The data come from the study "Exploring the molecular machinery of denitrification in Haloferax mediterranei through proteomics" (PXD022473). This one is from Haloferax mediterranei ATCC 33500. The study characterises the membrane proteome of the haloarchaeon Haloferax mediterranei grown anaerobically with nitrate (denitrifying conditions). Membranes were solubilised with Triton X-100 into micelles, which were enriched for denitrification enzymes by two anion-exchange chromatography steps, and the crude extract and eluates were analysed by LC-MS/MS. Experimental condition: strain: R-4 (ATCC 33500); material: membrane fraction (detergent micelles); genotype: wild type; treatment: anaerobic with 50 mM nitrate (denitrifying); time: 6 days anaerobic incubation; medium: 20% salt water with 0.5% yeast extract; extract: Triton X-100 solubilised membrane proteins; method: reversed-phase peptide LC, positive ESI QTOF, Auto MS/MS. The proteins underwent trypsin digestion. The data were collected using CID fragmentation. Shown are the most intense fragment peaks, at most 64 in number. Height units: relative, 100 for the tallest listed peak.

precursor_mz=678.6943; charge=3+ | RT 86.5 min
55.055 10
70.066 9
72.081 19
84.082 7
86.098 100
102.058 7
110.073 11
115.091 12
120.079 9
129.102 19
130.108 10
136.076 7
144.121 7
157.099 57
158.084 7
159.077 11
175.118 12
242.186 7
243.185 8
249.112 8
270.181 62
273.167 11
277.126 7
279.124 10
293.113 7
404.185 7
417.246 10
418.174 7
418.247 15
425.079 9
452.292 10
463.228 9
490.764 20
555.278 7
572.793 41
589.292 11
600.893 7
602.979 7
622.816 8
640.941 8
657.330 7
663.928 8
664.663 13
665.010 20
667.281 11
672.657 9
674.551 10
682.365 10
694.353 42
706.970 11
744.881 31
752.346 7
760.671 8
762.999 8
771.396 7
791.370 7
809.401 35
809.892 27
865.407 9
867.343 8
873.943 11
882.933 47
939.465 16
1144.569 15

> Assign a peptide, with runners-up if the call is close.
1. (+43.01)-LLFETGSVPEHVIEQHR, fairly high

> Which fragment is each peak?
175.118 -> y1, 682.365 -> y5, 1144.569 -> y9, 572.793 -> y9^2, 694.353 -> y12^2, 744.881 -> y13^2, 809.401 -> y14^2, 882.933 -> y15^2, 939.465 -> y16^2, 157.099 -> b1, 270.181 -> b2, 417.246 -> b3, 657.330 -> y11-NH3^2, 873.943 -> y15-H2O^2, 129.102 -> a1, 242.186 -> a2, 159.077 -> int TG, 463.228 -> int VPEH, 70.066 -> imm. P, 72.081 -> imm. V, 86.098 -> imm. L/I, 110.073 -> imm. H, 120.079 -> imm. F

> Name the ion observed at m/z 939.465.
m/z: 939.465 | Ion: y16^2 | Description: the last 16 residues (LFETGSVPEHVIEQHR), charge 2+